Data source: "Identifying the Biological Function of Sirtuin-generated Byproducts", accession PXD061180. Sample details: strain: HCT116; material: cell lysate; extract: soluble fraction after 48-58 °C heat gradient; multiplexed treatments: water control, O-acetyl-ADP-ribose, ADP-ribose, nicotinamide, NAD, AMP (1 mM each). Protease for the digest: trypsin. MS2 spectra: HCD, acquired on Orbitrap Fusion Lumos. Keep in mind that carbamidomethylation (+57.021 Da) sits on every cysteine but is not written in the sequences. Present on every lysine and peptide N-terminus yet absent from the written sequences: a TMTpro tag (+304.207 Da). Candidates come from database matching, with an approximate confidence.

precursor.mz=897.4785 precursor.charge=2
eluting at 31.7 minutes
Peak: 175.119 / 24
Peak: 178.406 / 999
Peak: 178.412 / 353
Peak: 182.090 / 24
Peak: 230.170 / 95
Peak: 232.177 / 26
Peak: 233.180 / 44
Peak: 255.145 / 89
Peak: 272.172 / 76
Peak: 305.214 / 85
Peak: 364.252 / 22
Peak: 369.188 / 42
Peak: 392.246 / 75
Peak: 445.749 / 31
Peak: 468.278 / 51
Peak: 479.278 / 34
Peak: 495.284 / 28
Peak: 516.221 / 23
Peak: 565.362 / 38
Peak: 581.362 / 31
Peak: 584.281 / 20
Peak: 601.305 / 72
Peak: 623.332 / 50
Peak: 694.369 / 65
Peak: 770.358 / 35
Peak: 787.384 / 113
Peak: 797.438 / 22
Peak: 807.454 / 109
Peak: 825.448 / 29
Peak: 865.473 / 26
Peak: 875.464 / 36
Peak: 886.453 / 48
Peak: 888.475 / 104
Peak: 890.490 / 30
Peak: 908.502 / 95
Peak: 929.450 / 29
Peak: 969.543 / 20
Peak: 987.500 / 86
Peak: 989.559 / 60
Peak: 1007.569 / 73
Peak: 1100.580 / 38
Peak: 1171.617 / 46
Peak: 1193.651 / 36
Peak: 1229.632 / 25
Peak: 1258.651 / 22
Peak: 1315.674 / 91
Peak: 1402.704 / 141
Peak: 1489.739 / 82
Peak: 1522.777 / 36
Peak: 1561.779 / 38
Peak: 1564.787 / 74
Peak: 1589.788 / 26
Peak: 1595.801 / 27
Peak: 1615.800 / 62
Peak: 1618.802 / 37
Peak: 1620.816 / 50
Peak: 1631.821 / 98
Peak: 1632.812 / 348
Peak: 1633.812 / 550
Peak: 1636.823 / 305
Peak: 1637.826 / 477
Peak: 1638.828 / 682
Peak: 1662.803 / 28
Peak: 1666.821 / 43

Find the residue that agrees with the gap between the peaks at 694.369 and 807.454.
Subtraction gives 113.085, which matches the residue mass of leucine or isoleucine (L/I) (113.084).

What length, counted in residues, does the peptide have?
Residues: 15.

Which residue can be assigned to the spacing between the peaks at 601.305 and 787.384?
The interval measures 186.079 and matches tryptophan (W), residue mass 186.079.

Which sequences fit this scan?
SSGSALTVWGTGNPR
Confidence: 0.99
Close rivals: none in contention

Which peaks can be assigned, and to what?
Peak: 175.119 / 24 y1
Peak: 178.406 / 999 ?
Peak: 178.412 / 353 ?
Peak: 182.090 / 24 ?
Peak: 230.170 / 95 ?
Peak: 232.177 / 26 ?
Peak: 233.180 / 44 ?
Peak: 255.145 / 89 y2-NH3
Peak: 272.172 / 76 y2
Peak: 305.214 / 85 intact tag
Peak: 364.252 / 22 a1
Peak: 369.188 / 42 y3-NH3
Peak: 392.246 / 75 b1
Peak: 445.749 / 31 ?
Peak: 468.278 / 51 ?
Peak: 479.278 / 34 b2
Peak: 495.284 / 28 ?
Peak: 516.221 / 23 ?
Peak: 565.362 / 38 ?
Peak: 581.362 / 31 ?
Peak: 584.281 / 20 y6-NH3
Peak: 601.305 / 72 y6
Peak: 623.332 / 50 b4
Peak: 694.369 / 65 b5
Peak: 770.358 / 35 y7-NH3
Peak: 787.384 / 113 y7
Peak: 797.438 / 22 ?
Peak: 807.454 / 109 b6
Peak: 825.448 / 29 ?
Peak: 865.473 / 26 ?
Peak: 875.464 / 36 ?
Peak: 886.453 / 48 y8
Peak: 888.475 / 104 precursor-H2O++
Peak: 890.490 / 30 b7-H2O
Peak: 908.502 / 95 b7
Peak: 929.450 / 29 ?
Peak: 969.543 / 20 ?
Peak: 987.500 / 86 y9
Peak: 989.559 / 60 b8-H2O
Peak: 1007.569 / 73 b8
Peak: 1100.580 / 38 y10
Peak: 1171.617 / 46 y11
Peak: 1193.651 / 36 b9
Peak: 1229.632 / 25 ?
Peak: 1258.651 / 22 y12
Peak: 1315.674 / 91 y13
Peak: 1402.704 / 141 y14
Peak: 1489.739 / 82 ?
Peak: 1522.777 / 36 b13
Peak: 1561.779 / 38 ?
Peak: 1564.787 / 74 ?
Peak: 1589.788 / 26 ?
Peak: 1595.801 / 27 ?
Peak: 1615.800 / 62 ?
Peak: 1618.802 / 37 ?
Peak: 1620.816 / 50 ?
Peak: 1631.821 / 98 ?
Peak: 1632.812 / 348 ?
Peak: 1633.812 / 550 ?
Peak: 1636.823 / 305 ?
Peak: 1637.826 / 477 ?
Peak: 1638.828 / 682 ?
Peak: 1662.803 / 28 ?
Peak: 1666.821 / 43 ?